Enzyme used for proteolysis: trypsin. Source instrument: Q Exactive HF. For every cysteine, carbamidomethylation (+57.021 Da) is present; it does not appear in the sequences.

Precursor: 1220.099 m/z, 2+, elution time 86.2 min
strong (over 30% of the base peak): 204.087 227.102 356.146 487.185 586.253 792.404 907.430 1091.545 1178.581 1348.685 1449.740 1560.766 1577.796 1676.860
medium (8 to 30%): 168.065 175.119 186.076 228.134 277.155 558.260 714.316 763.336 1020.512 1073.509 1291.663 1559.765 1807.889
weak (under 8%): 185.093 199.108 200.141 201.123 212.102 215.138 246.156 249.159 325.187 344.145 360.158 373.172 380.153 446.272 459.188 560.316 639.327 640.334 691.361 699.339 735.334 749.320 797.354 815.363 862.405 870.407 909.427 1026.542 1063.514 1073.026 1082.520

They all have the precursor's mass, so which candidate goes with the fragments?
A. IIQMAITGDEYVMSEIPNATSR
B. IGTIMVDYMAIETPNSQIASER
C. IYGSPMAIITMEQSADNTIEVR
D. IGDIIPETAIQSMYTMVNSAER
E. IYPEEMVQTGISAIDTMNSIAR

The answer is E, IYPEEMVQTGISAIDTMNSIAR. Matched b and y ions stand at 1 for A, 1 for B, 3 for C, 2 for D and 19 for E.

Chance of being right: 0.99
Explained peaks: 1178.581 = y11 | 1348.685 = y13 | 1577.796 = y15 | 356.146 = int PEE | 1449.740 = y14 | 792.404 = y7 | 487.185 = int PEEM | 1676.860 = y16 | 586.253 = int PEEMV | 227.102 = int PE | 907.430 = y8 | 1560.766 = y15-NH3 | 1091.545 = y10 | 228.134 = int VQ | 1020.512 = y9 | 1291.663 = y12 | 175.119 = y1 | 1807.889 = y17 | 714.316 = int PEEMVQ | 763.336 = b6 | 1073.509 = b9-H2O | 1559.765 = y15-H2O | 277.155 = b2 | 249.159 = a2 | 360.158 = int EMV | 199.108 = int PE-CO | 862.405 = b7 | 201.123 = int IS | 1073.026 = y20-H2O++ | 560.316 = y5 | 246.156 = y2 | 691.361 = y6 | 735.334 = a6 | 446.272 = y4 | 200.141 = int VQ-CO